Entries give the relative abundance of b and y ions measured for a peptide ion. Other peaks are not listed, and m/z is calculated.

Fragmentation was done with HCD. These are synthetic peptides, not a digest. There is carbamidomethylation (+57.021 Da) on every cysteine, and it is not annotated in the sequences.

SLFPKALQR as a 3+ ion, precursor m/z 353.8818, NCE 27
356.727,100 (y6(2+))
430.261,62 (y7(2+))
487.299,48 (y4)
615.394,36 (y5)
712.446,19 (y6)
308.200,18 (y5(2+))
201.123,13 (b2)
416.262,10 (y3)
175.119,5 (y1)
303.178,5 (y2)
486.803,2 (y8(2+))
287.173,1 (b5(2+))
644.377,1 (b6)

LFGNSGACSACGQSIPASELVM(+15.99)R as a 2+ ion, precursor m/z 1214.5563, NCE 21
918.471,100 (y8)
1510.641,28 (b15)
1084.480,12 (y21(2+))
1118.587,11 (y10)
1303.667,7 (y12)
322.154,7 (y2)
750.381,7 (y6)
1310.525,6 (b13)
1463.698,6 (y13)
175.119,6 (y1)
1031.555,5 (y9)
965.415,5 (b10)
421.223,4 (y3)
1125.445,4 (b11)
534.307,4 (y4)
998.948,3 (y19(2+))
1621.767,3 (y15)
1781.798,3 (y16)
1534.735,3 (y14)
663.349,3 (y5)
1397.557,3 (b14)
647.315,2 (b7)
1678.731,2 (b17)
821.419,2 (y7)
894.377,2 (b9)
1246.646,2 (y11)
1055.969,1 (y20(2+))
807.345,1 (b8)
955.432,1 (y18(2+))
1158.014,1 (y22(2+))
1852.835,1 (y17)
519.256,1 (b5)
1909.856,1 (y18)
261.160,1 (b2)
432.224,1 (b4)

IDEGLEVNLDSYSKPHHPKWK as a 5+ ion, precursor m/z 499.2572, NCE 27
755.383,100 (y12(2+))
755.387,100 (y19(3+))
579.634,86 (y14(3+))
756.377,58 (b7)
657.309,55 (b6)
697.870,50 (y11(2+))
541.619,49 (y13(3+))
415.182,45 (b4)
528.266,36 (b5)
503.925,33 (y12(3+))
229.118,30 (b2)
612.657,29 (y15(3+))
811.926,28 (y13(2+))
147.113,25 (y1)
558.340,22 (y4)
868.947,19 (y14(2+))
465.582,17 (y11(3+))
654.354,15 (y10(2+))
572.822,12 (y9(2+))
465.259,12 (y7(2+))
348.203,8 (y5(2+))

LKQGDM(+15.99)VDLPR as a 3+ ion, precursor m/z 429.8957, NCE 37
385.256,100 (y3)
500.283,77 (y4)
272.172,50 (y2)
175.119,39 (y1)
599.351,25 (y5)
542.293,9 (b5)
242.186,8 (b2)
370.245,5 (b3)
271.650,4 (b5(2+))
689.329,3 (b6)
918.435,3 (y8)
136.589,2 (y2(2+))
427.266,1 (b4)
903.424,1 (b8)
587.798,1 (y10(2+))
746.387,1 (y6)
1046.494,1 (y9)
345.168,1 (b6(2+))

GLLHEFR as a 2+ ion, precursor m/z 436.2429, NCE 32
294.648,100 (y4(2+))
588.289,82 (y4)
701.373,44 (y5)
451.230,44 (y3)
322.187,38 (y2)
351.190,29 (y5(2+))
171.113,18 (b2)
175.119,13 (y1)
407.732,5 (y6(2+))
421.256,3 (b4)
550.298,2 (b5)
284.197,1 (b3)

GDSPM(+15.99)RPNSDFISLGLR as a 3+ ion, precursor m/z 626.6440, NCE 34
545.341,100 (y5)
458.309,34 (y4)
658.425,26 (y6)
809.922,26 (y14(2+))
345.224,25 (y3)
175.119,20 (y1)
805.493,17 (y7)
173.056,12 (b2)
853.438,8 (y15(2+))
687.878,7 (y12(2+))
1073.432,7 (b10)
260.088,6 (b3)
761.396,5 (y13(2+))
288.203,5 (y2)
1220.500,4 (b11)
1007.552,4 (y9)
920.520,3 (y8)
1218.648,3 (y11)
958.405,2 (b9)
610.754,2 (b11(2+))
537.219,2 (b10(2+))
609.828,2 (y11(2+))